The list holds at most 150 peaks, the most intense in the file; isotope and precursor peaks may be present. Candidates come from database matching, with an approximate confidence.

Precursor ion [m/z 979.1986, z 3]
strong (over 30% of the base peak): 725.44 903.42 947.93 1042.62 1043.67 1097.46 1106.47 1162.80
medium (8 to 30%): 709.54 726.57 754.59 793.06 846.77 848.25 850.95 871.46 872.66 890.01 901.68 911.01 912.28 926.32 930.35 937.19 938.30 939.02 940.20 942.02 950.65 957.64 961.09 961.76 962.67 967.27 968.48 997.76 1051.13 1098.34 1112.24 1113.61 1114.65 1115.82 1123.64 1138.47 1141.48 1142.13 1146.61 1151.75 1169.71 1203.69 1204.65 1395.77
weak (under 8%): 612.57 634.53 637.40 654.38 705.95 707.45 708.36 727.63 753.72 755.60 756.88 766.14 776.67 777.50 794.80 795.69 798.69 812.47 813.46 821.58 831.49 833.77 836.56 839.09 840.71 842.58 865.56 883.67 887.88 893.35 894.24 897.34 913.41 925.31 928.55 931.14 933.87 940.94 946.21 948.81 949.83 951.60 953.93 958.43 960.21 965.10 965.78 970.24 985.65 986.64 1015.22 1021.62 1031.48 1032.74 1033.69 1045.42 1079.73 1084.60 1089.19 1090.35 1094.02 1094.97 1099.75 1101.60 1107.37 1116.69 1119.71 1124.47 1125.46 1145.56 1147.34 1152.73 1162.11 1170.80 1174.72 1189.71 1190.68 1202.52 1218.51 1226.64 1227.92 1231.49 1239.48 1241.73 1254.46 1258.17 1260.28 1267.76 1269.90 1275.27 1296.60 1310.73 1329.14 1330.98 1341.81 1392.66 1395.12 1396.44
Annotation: 654.38: b6 | 725.44: b7 | 726.57: b7 isotope | 871.46: y9 | 912.28: b18++ | 947.93: b19++ | 985.65: y10 | 1042.62: y11 | 1043.67: y11 isotope | 1106.47: y23++ | 1113.61: y12 | 1138.47: b23++ | 1141.48: y24++ | 1226.64: y13
Possible sequences:
1) AILDQLAPNGPVYQAGTLAGNPLAMAAGLK 60%
2) other 40%

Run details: The sample was prepared from Acidithiobacillus caldus. Acetone-precipitated proteins dissolved in urea/thiourea, reduced with DTT, alkylated with iodoacetamide, digested with LysC then trypsin, desalted on STAGE tips; nano-LC with a 180 min gradient, Orbitrap MS/MS, positive mode, data-dependent acquisition. Experimental condition: strain: DSM 8584; genome: GCF_000175575.2; setting: axenic continuous culture, 38 °C; medium: Mackintosh basal salt medium with 5 mM potassium tetrathionate, pH 2.0. The peptides come from proteins digested with trypsin. For these measurements the instrument was LTQ Orbitrap Elite and fragmentation was done by CID. Fragments were measured at unit resolution, so match them within 0.5 m/z.